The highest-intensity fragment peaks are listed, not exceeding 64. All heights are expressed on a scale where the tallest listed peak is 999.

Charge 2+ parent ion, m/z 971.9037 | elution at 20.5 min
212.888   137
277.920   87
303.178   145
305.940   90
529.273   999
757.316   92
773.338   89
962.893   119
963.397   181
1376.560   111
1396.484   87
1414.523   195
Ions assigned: {"y2": 303.18, "y4": 529.27, "y6": 773.34, "y12": 1376.56, "y13^2": 757.32, "b13": 1414.52, "parent-18^2": 962.89, "parent-17^2": 963.40}
Call: KEGDHSSQEGDEDPEQR
Conf.: 0.90
Formula: C75H115N25O36; Calculated mass: 1941.7937 Da; Share of listed intensity explained: 83%; Source protein: Histidine-rich calcium-binding protein (Hrc, Q9WVE4); Organism: Mus musculus; Stretches of unproven order: K1-D4, S6-D11, E12-D13, P14-E15, Q16-R17

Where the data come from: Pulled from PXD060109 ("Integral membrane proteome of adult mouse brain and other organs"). Taxon: Mus musculus. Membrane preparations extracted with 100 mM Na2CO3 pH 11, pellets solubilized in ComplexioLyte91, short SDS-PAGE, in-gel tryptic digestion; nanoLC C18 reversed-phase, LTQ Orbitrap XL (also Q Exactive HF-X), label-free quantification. Sample details: genotype: wild type; material: heart; extract: integral membrane fraction (carbonate-extracted); time: adult. For digestion, trypsin was used.